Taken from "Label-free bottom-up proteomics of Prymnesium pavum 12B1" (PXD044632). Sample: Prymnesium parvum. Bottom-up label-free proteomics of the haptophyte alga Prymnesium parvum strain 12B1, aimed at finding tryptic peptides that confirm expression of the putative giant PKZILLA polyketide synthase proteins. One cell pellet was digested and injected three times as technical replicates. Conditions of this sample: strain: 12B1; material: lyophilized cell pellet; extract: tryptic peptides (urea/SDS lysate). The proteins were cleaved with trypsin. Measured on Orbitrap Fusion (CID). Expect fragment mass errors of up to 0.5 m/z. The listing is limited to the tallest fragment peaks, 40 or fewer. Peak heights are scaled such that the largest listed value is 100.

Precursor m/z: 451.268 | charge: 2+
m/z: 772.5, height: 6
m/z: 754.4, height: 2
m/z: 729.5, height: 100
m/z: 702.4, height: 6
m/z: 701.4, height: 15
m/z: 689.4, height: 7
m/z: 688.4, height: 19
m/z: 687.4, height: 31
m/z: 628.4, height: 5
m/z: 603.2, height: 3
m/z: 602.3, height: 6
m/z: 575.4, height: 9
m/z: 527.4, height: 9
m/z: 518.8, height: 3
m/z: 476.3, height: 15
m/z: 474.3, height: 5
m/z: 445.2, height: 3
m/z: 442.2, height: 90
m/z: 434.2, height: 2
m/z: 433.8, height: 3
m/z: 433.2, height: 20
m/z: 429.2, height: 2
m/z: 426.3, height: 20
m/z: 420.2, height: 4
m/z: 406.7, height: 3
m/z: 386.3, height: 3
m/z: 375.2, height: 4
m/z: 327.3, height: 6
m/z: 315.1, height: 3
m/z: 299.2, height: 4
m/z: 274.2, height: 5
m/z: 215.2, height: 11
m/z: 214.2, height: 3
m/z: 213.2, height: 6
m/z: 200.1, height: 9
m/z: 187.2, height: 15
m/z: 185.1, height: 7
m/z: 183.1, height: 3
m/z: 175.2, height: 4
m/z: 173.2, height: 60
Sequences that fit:
1) KVVVTTTPG (99%)
Modified residues: none; Monoisotopic mass: 900.5280 Da; Matched intensity: 63%; Bond coverage: 5 of 8; Protein match: Prohibitin (AB1Y20_017888, A0AB34JQD7); Protein positions: 307-315; Observed mass: 900.521 Da; Residues whose order the peaks leave open: K1-V3, P8-G9
Peaks accounted for: y2 (173.2); a2 (200.1); y3 (274.2); b3 (327.3); y4 (375.2); b4 (426.3); parent-H2O++ (442.2); y5 (476.3); b5 (527.4); y6 (575.4); b6 (628.4); b7 (729.5)